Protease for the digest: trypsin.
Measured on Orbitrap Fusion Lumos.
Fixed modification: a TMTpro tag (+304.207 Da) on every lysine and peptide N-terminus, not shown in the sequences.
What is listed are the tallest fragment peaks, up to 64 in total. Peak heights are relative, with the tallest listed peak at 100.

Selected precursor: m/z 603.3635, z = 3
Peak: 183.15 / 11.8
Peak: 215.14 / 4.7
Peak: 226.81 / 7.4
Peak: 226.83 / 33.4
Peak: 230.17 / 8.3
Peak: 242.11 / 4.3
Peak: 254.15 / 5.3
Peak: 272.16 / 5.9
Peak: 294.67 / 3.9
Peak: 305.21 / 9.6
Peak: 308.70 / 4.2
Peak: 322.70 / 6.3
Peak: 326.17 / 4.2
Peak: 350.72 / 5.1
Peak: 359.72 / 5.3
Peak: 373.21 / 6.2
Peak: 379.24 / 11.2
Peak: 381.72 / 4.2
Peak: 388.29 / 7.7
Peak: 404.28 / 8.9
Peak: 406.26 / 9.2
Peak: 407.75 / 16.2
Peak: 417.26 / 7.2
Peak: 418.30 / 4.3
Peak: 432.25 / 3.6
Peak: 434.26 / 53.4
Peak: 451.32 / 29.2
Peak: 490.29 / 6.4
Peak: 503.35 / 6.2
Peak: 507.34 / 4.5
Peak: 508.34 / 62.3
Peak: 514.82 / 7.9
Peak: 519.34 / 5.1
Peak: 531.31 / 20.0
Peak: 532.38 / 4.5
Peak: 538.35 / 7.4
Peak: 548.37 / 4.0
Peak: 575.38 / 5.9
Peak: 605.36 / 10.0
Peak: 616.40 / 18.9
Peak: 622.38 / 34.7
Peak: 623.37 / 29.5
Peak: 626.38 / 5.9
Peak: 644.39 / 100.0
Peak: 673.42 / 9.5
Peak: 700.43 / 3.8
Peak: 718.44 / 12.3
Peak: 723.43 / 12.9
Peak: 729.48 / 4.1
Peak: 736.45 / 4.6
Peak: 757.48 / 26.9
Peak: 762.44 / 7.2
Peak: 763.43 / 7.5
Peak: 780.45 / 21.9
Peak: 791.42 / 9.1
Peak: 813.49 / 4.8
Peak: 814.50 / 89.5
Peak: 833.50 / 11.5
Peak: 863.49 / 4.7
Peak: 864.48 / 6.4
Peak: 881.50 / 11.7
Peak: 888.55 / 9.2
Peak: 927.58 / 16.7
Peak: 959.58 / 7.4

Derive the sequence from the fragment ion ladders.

The neutral mass of the precursor (m/z 603.3635, 3+) is 1807.069 Da.

y series, read from the C-terminus, starting from water plus a proton (19.018):
y1 451.32: +432.30 = K(+304.21)
y2 508.34: +57.02 = G
y3 622.38: +114.04 = N
y4 723.43: +101.05 = T
y5 780.45: +57.02 = G
y6 881.50: +101.05 = T
From the last y ion to the whole peptide (MH+): 926.58 = an unassigned stretch

b series read N-terminus first; origin at a proton (1.007):
b1 434.26: +433.25 = E with the terminal +304.21
b2 531.31: +97.05 = P
b3 644.39: +113.08 = L/I
b4 757.48: +113.09 = L/I
b5 814.50: +57.02 = G
b6 927.58: +113.08 = L/I

The peptide in the match is EPIIGLTGTNGK, at 1807.070 Da by calculation. The ladders do not distinguish L from I.

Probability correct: 0.99
Assignments:
b3 644.39
b5 814.50
y2 508.34
b1 434.26
y3 622.38
y1 451.32
b4 757.48
y5 780.45
b2 531.31
a3 616.40
b6 927.58
y4 723.43
y6 881.50
y3-NH3 605.36
tag ion 305.21
a1 406.26
y5-NH3 763.43
y5-H2O 762.44
y6-NH3 864.48
b3-H2O 626.38
internal GLT 272.16
internal GLT-H2O 254.15
y6-H2O 863.49
internal LT 215.14
y5-H2O++ 381.72
a4 729.48
y6-H2O++ 432.25